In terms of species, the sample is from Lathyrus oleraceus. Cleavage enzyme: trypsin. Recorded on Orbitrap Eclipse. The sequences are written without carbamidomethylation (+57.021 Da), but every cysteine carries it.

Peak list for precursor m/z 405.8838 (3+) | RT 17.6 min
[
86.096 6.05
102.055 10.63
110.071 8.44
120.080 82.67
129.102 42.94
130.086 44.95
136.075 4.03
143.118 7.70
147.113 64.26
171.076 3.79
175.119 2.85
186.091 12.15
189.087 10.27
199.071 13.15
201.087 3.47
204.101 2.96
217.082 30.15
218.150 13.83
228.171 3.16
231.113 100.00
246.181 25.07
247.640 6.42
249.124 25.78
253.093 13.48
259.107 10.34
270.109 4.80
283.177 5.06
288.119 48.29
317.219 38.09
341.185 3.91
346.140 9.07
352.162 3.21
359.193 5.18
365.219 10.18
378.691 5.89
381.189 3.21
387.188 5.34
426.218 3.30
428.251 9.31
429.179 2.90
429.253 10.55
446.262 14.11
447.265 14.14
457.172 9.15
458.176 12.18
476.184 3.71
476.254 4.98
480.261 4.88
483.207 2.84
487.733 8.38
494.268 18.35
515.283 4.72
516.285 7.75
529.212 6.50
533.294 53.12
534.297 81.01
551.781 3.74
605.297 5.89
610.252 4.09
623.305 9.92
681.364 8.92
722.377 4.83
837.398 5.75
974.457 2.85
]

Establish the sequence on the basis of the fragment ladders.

Given a precursor m/z of 405.8838 and a charge of 3+, the neutral mass equals 1214.630 Da.

y series read C-terminus first; origin at water plus a proton (19.018):
y1 147.113: +128.095 = K
y2 218.150: +71.037 = A
y3 365.219: +147.069 = F
y5 623.305: +258.086 = maybe E + E
y7 837.398: +214.093 = maybe D + V; order not shown
y8 974.457: +137.059 = H
From the last y ion to the whole peptide (MH+): 241.18 = maybe K + L/I; order not shown

b-ion ladder, read starting at the N-terminus, from a single proton (1.007):
b(n) 494.268: +493.261 = an unresolved gap
b(n) 722.377: +228.109 = maybe D + L/I, or E + V, or M + P; order not shown

b 494.268 plus y 837.398 differs from the neutral mass plus two protons by 115.02 = D
b 494.268 plus y 623.305 differs from the neutral mass plus two protons by 99.07 = V
b 722.377 plus y 623.305 differs from the neutral mass plus two protons by 129.04 = E
b 722.377 plus y 365.219 differs from the neutral mass plus two protons by 129.05 = E

Sequence with mass gaps: [241.18]HDVEEFAK.

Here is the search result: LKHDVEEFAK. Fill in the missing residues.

- LK: calculated 241.179, observed 241.18
Calculated mass 1214.630 Da; observed 1214.630 Da.

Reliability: firm
Labelled peaks: immonium F 120.080; y1 147.113; y1-NH3 130.086; y1-H2O 129.102; b4 494.268; y2 218.150; immonium E 102.055; y3 365.219; y5 623.305; immonium H 110.071; y8²⁺ 487.733; b4²⁺ 247.640; immonium L/I 86.096; y5-H2O 605.297; y7 837.398; b6 722.377; y9²⁺ 551.781; b7²⁺ 426.218; int HDV 352.162; int KHD 381.189; y8 974.457